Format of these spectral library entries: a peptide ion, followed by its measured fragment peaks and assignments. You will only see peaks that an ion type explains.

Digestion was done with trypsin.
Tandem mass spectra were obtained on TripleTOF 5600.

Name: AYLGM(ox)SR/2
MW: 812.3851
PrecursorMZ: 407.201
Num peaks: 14
136.075 100 Y immonium
158.089 13 y1-17
175.118 12 y1
207.112 68 a2
235.107 41 b2
245.125 26 y2-17
262.155 7 y2
348.184 12 b3
402.210 73 y4-64
409.192 6 y3
466.210 68 y4
515.295 73 y5-64
579.284 62 y5
742.358 10 y6
P(correct): 0.99

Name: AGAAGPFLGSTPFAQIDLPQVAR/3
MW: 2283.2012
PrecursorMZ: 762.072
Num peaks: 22
285.674 8 y5^2
328.159 9 b5
570.332 70 y5
572.274 8 b7
657.364 9 a8
677.880 10 y12^2
683.416 32 y6
685.356 19 b8
742.376 11 b9
798.439 100 y7
799.456 12 y7+i
800.406 9 y15^2
911.545 17 y8
912.483 15 b11-18
930.457 23 b11
1022.549 8 y9-17
1039.603 20 y9
1110.606 8 y10
1174.571 17 b13
1245.616 13 b14
1373.682 19 b15
1486.780 25 b16
P(correct): 0.99

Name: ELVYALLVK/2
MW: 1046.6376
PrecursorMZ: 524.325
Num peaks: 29
130.087 7 y1-17
136.075 26 Y immonium
147.113 12 y1
207.112 14 internal YA-28
215.140 50 a2
225.121 10 b2-18
227.174 5 internal LL
235.107 17 internal YA
235.144 10 internal VY-28
243.137 20 b2
246.181 18 y2
263.142 10 internal VY
298.210 12 internal ALL
324.191 18 b3-18
334.179 12 internal VYA
342.207 5 b3
348.189 21 internal YAL
359.267 14 y3
397.281 7 internal ALLV
447.260 15 internal LVYA
461.276 8 internal YALL
472.348 22 y4
487.259 10 b4-18
515.315 7 parent-18^2
543.388 46 y5
558.295 10 b5-18
706.451 100 y6
805.516 33 y7
1047.635 11 parent
P(correct): 0.99

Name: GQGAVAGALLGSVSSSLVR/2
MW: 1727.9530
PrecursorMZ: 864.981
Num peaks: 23
243.109 2 b3
297.126 2 b4-17
314.147 2 b4
396.186 2 b5-17
484.248 2 b6
612.319 2 b8
648.357 2 y6
747.433 3 y7
834.462 3 y8
838.467 5 b10
855.948 3 parent-18^2
856.465 2 parent-17^2
891.485 15 y9
892.501 3 y9+i
895.492 2 b11
1004.577 6 y10
1081.599 2 b13
1117.661 3 y11
1188.674 3 y12
1245.712 9 y13
1316.759 3 y14
1415.806 2 y15
1728.953 100 parent
P(correct): 0.99